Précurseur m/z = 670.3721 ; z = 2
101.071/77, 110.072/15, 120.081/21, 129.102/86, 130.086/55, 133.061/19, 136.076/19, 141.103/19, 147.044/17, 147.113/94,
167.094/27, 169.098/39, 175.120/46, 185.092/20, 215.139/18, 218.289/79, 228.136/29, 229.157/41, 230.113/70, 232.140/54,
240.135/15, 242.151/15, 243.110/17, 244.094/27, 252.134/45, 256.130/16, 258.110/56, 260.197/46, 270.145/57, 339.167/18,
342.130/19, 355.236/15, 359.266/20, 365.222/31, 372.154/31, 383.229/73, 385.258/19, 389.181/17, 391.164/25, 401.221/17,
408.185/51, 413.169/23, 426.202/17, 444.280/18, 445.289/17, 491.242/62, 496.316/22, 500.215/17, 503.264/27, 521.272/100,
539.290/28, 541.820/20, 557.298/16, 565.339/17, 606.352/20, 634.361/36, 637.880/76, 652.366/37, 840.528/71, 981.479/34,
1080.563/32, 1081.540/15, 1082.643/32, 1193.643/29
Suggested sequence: (cam)-AENQPIRDVLK
Estimated probability: 75%
Could also be: AE(cam)NQPIRDVLK (confidence 15%)
Neutral mass: 1338.730 Da
Assigned peaks (first sequence): 147.113 -> y(1); 260.197 -> y(2); 359.266 -> y(3); 840.528 -> y(7); 1082.643 -> y(9); 541.820 -> y(9)++; 606.352 -> y(10)++; 258.110 -> b(2); 372.154 -> b(3); 500.215 -> b(4); 981.479 -> b(8); 491.242 -> b(8)++; 1080.563 -> b(9); 1193.643 -> b(10); 129.102 -> y(1)-H2O; 130.086 -> y(1)-NH3; 101.071 -> a(1); 230.113 -> a(2)

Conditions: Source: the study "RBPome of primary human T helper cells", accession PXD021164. The biological material was derived from Homo sapiens. The study maps RNA-binding proteins (the RBPome) of primary T helper cells by UV crosslinking followed by oligo-dT RNA interactome capture and orthogonal organic phase separation. This human RNA interactome capture subset compares UV-crosslinked with non-crosslinked CD4+ T cell blasts cultured under TH0 conditions from separate donors, plus one induced regulatory T cell sample. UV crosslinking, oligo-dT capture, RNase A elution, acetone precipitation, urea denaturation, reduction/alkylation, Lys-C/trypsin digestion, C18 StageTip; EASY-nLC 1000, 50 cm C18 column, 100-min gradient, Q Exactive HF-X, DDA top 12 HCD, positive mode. Sample conditions: material: CD4+ T helper cells (TH0 culture); treatment: UV crosslinking; extract: oligo-dT RNA interactome capture eluate, RNase treated. Protease for the digest: trypsin. Fragmentation | HCD.